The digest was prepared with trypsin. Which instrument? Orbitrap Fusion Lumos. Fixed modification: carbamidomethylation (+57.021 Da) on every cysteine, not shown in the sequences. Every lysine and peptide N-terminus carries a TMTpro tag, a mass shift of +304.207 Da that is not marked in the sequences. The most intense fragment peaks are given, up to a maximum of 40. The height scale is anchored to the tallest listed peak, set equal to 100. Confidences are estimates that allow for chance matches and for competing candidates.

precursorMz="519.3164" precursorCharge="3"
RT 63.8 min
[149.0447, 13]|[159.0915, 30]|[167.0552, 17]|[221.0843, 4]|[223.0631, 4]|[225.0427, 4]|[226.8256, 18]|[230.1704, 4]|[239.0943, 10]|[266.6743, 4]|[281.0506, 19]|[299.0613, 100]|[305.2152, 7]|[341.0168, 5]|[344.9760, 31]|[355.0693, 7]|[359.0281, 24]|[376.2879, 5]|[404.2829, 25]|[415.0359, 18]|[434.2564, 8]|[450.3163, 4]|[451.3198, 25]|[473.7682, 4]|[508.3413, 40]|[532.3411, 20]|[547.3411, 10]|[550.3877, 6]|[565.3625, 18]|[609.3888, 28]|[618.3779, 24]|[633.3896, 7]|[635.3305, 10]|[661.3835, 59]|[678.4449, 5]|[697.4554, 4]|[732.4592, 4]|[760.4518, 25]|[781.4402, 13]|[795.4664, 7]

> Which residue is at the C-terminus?
That is lysine (K).

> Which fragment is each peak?
y_1 +K: 451.3198
y_2 +N: 565.3625
y_3 +I: 678.4449
b_1 +Q[Deamidated]: 434.2564
b_2 +L: 547.3411
b_3 +A: 618.3779
b_4 +Y: 781.4402
tag ion: 305.2152

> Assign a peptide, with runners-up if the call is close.
Q[Deamidated]LAYPINK [firm]

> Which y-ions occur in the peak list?
y1, y2 and y3.